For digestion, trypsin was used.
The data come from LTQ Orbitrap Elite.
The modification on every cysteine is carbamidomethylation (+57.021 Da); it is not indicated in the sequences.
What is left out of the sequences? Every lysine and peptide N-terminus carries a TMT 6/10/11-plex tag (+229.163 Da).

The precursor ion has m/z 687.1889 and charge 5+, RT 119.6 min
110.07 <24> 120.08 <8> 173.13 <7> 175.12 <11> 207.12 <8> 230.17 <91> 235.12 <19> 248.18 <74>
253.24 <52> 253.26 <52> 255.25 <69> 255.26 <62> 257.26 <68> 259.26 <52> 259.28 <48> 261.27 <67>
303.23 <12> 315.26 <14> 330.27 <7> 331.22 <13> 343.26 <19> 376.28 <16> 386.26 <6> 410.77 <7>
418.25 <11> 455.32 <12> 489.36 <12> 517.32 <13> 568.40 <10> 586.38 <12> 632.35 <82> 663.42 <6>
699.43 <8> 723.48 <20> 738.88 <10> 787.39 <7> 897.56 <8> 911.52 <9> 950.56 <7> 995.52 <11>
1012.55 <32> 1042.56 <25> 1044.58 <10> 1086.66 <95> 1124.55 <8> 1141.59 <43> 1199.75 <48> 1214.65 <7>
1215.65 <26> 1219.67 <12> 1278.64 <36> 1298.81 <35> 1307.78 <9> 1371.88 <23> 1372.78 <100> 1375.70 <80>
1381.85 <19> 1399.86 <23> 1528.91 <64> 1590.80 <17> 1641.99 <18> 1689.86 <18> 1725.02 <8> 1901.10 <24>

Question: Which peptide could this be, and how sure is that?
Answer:
1) STVDPKLVTELTVNTPHEGYEKMR	almost certain

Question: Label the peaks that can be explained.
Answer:
ion	m/z
b6	1086.66
whole tag	230.17
b4	632.35
y9	1375.70
b10	1528.91
b7	1199.75
y7	1141.59
b8	1298.81
y6	1012.55
immonium H	110.07
b9	1399.86
a9	1371.88
b9-H2O	1381.85
y12	1689.86
b11	1641.99
y11	1590.80
b3	517.32
y1	175.12
b2	418.25
y6-NH3	995.52
y10^2+	738.88
internal PKL	568.40
b12-H2O	1725.02
internal PKLVTE	897.56
y11-NH3^2+	787.39
y3	663.42